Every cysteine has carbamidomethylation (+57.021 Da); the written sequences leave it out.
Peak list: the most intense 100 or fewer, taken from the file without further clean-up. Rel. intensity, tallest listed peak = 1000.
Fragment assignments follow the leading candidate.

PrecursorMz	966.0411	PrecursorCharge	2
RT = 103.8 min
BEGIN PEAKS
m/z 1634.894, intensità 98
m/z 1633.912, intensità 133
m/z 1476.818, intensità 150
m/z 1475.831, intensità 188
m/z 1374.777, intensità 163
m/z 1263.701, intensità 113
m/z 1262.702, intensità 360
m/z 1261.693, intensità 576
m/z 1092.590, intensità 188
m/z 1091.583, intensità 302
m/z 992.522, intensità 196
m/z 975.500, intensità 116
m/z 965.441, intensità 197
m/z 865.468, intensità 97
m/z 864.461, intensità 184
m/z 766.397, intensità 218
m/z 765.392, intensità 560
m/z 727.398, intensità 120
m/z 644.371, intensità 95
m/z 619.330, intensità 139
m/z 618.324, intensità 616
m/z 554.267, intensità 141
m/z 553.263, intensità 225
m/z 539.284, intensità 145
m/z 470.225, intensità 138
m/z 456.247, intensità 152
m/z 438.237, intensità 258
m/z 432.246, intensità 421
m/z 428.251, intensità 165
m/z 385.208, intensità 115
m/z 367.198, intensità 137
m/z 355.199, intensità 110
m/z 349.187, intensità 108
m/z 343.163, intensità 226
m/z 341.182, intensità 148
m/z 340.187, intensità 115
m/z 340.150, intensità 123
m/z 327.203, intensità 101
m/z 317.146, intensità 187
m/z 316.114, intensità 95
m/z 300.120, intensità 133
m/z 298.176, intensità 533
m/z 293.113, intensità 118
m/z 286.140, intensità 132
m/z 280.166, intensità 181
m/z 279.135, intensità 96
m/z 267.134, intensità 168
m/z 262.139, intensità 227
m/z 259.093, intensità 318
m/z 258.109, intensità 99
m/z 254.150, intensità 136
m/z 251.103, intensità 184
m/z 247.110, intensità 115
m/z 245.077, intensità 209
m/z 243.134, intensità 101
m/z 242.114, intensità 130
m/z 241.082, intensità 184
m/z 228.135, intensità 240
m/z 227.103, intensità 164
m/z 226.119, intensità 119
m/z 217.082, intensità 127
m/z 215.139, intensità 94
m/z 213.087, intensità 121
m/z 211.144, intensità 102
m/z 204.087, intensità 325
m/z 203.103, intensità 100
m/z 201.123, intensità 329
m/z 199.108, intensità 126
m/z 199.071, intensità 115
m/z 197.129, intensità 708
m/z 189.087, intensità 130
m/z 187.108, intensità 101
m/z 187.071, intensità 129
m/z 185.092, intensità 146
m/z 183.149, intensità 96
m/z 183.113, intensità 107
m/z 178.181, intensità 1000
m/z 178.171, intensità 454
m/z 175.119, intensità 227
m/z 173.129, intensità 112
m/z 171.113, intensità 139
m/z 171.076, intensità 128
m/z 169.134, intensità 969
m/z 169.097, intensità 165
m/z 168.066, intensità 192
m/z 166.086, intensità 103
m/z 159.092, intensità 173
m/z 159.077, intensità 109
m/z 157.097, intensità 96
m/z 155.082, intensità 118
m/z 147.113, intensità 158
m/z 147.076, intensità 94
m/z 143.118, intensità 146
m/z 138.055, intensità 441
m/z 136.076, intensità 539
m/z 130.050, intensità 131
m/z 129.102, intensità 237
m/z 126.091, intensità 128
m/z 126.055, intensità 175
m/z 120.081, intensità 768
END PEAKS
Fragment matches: 147.113 (y1 +K); 262.139 (y2 +D); 432.246 (y4 +GL); 618.324 (y5 +W); 765.392 (y6 +F); 864.461 (y7 +V); 992.522 (y8 +Q); 1091.583 (y9 +V); 1261.693 (y11 +GI); 1374.777 (y12 +L); 1475.831 (y13 +T); 197.129 (b2 +PV); 298.176 (b3 +T); 385.208 (b4 +S); 456.247 (b5 +A); 727.398 (b8 +TLG); 129.102 (y1-H2O); 975.500 (y8-NH3); 280.166 (b3-H2O); 367.198 (b4-H2O); 438.237 (b5-H2O); 539.284 (b6-H2O); 169.134 (a2); 428.251 (a5); 286.140 (GLD internal); 327.203 (VQV internal); 120.081 (imm(F)); 159.092 (imm(W)); 619.330 (y5 isotope); 766.397 (y6 isotope); 865.468 (y7 isotope); 1092.590 (y9 isotope); 1262.702 (y11 isotope); 1263.701 (y11 2nd isotope)
Suggested sequence: PVTSATLGIVQVFWGLDK
P(correct): 0.98
Modifications: none
Elemental formula: C91H143N21O25
Monoisotopic mass: 1930.0564 Da
Matched intensity: 46%
Bonds covered: 15 of 17
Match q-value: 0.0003
Observed mass: 1930.068 Da

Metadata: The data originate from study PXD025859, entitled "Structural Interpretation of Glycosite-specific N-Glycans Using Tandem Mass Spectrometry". Recorded for this sample: organism: Mus musculus; material: brain; treatment: sialidase. Cleaved with trypsin. The spectra come from Orbitrap Fusion Lumos, and fragmentation was by HCD.